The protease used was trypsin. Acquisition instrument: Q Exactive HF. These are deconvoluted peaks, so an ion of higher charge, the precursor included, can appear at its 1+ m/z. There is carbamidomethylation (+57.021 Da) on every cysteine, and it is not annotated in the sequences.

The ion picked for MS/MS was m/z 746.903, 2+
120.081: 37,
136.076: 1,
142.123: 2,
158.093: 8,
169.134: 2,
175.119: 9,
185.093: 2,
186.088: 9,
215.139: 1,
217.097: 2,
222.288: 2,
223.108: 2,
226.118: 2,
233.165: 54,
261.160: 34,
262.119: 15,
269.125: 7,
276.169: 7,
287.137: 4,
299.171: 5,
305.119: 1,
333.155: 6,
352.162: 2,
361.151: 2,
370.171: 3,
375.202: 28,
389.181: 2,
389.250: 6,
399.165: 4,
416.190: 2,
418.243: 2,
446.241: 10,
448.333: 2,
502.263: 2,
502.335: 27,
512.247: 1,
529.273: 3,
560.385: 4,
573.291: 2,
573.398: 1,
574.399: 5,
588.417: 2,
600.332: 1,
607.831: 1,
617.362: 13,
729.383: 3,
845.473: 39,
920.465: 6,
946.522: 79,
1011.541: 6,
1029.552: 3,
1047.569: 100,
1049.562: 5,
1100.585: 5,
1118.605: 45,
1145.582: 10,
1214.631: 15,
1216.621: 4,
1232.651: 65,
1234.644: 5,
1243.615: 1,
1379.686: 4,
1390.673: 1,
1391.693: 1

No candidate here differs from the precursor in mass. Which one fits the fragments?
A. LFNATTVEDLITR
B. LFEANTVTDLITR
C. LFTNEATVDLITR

The answer is A. Match counts for b and y ions: 13 for A, 7 for B and 7 for C.

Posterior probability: 99%
Ion assignments:
- 120.08: imm. F
- 158.09: y_1-NH3
- 175.12: y_1
- 186.09: internal NA
- 215.14: internal IT
- 233.17: a_2
- 261.16: b_2
- 262.12: internal FN
- 269.13: internal NAT-H2O
- 276.17: y_2
- 287.14: internal NAT
- 333.16: internal FNA
- 375.20: b_3
- 389.25: y_3
- 418.24: a_4
- 446.24: b_4
- 502.34: y_4
- 529.27: b_5-H2O
- 600.33: y_5-NH3
- 617.36: y_5
- 845.47: y_7
- 946.52: y_8
- 1029.55: y_9-H2O
- 1047.57: y_9
- 1118.61: y_10
- 1214.63: y_11-H2O
- 1232.65: y_11